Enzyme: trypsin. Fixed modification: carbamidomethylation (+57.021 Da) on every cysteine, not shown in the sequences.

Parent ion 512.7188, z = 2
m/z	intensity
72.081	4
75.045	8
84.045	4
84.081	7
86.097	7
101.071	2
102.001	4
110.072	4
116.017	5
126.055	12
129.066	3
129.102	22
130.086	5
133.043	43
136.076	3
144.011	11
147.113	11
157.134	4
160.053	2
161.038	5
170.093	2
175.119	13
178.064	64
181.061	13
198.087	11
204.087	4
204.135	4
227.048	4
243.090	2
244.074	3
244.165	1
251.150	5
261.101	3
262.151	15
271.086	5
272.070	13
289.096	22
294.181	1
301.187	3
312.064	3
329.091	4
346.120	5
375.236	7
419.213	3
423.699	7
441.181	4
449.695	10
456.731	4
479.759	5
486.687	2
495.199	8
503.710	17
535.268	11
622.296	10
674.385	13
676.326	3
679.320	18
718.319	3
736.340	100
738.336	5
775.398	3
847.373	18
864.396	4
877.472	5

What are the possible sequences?
CQGGSCLSR
Certainty: secure
Other contenders: none found

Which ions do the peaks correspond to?
175.119 -> y1, 262.151 -> y2, 375.236 -> y3, 535.268 -> y4, 622.296 -> y5, 679.320 -> y6, 736.340 -> y7, 864.396 -> y8, 289.096 -> b2, 346.120 -> b3, 847.373 -> y8-NH3, 423.699 -> y8-H2O^2, 271.086 -> b2-H2O, 272.070 -> b2-NH3, 329.091 -> b3-NH3, 133.043 -> a1, 261.101 -> a2, 503.710 -> p-H2O^2, 84.045 -> immonium Q-NH3, 86.097 -> immonium L/I, 101.071 -> immonium Q